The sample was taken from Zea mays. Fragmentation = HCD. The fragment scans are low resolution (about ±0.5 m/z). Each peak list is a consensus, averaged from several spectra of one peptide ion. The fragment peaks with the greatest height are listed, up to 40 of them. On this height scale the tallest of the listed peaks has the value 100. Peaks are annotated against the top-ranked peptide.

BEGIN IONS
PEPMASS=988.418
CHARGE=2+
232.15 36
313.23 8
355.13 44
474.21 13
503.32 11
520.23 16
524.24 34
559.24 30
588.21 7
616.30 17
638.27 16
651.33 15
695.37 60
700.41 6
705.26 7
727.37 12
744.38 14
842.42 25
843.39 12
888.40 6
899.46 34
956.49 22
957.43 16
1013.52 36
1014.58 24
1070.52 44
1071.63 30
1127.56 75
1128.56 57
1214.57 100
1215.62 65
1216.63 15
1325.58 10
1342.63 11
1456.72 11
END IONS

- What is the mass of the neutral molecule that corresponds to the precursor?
  1974.821 Da, where the mass equals 2 times (m/z − 1.00728).

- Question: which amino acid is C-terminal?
  Arginine (R).

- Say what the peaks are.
  232.15: y2+
638.27: y6+
695.37: y7+
842.42: y8+
899.46: y9+
956.49: y10+
1013.52: y11+
1070.52: y12+
1127.56: y13+
1214.57: y14+
1342.63: y15+
700.41: y16++
1456.72: y17+
520.23: b7+
1325.58: y15-NH3+
355.13: b6-H2O+
559.24: b8-H2O+
616.30: b9-H2O+
744.38: b10-H2O+
888.40: b12-H2O+
843.39: y8+ M+1
957.43: y10+ M+1
1014.58: y11+ M+1
1071.63: y12+ M+1
1128.56: y13+ M+1
1215.62: y14+ M+1

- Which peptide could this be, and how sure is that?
  SGGGGGFGGQSGGGGGFGDSGFGR
P(correct): 99%

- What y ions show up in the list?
  y2, y6, y7, y8, y9, y10, y11, y12, y13, y14, y15, y16 and y17.